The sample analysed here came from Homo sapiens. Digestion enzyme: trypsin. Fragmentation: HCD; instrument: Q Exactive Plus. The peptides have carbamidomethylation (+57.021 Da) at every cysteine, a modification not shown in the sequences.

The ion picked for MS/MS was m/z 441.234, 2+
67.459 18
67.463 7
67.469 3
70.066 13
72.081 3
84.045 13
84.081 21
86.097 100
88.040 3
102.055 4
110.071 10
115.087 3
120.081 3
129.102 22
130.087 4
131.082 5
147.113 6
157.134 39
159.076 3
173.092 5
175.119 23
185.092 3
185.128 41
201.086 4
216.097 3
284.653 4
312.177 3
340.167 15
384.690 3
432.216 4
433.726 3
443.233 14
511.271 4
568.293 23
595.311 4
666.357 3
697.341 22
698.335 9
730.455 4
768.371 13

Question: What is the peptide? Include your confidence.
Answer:
- IAEGGAAHR: 99%

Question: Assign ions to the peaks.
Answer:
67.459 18 ?
67.463 7 ?
67.469 3 ?
70.066 13 ?
72.081 3 ?
84.045 13 immonium E-H2O
84.081 21 ?
86.097 100 immonium L/I
88.040 3 ?
102.055 4 immonium E
110.071 10 immonium H
115.087 3 ?
120.081 3 ?
129.102 22 ?
130.087 4 ?
131.082 5 ?
147.113 6 ?
157.134 39 a2
159.076 3 ?
173.092 5 int. AE-CO
175.119 23 y1
185.092 3 ?
185.128 41 b2
201.086 4 int. AE
216.097 3 ?
284.653 4 y6²⁺
312.177 3 y2
340.167 15 y7-H2O²⁺
384.690 3 y8²⁺
432.216 4 ?
433.726 3 ?
443.233 14 ?
511.271 4 y5
568.293 23 y6
595.311 4 ?
666.357 3 ?
697.341 22 y7
698.335 9 ?
730.455 4 ?
768.371 13 y8

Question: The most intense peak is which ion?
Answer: Identity of m/z 86.097: immonium L/I - the immonium ion of leucine or isoleucine.